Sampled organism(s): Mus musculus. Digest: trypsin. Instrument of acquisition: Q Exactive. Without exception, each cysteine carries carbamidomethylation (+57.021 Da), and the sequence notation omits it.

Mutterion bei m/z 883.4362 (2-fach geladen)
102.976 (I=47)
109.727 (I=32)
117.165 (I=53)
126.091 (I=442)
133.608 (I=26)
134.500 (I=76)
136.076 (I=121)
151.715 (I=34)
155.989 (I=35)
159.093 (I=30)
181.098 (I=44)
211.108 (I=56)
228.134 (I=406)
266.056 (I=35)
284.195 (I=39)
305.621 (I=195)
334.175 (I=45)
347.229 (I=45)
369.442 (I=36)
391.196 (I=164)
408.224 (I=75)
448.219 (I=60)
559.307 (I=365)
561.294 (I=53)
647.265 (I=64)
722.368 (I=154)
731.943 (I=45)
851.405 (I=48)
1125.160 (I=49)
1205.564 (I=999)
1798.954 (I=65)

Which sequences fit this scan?
LNYK(+42.01)PQEEYPDLSK
Certainty: very high, 99%
Close rivals: none close

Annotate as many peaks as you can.
126.091,imm. K(ac)-NH3
136.076,imm. Y
211.108,b2-NH3
228.134,b2
334.175,internal YK(+42.01)
347.229,y3
391.196,b3
448.219,internal NYK(+42.01)
559.307,y5
647.265,internal PQEEY
722.368,y6
851.405,y7
1205.564,y10

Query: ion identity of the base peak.
The signal at m/z 1205.564 corresponds to y10, namely the last 10 residues (PQEEYPDLSK), charge 1+.

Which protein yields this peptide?
Creatine kinase M-type (Ckm, P07310), residues 12 to 25.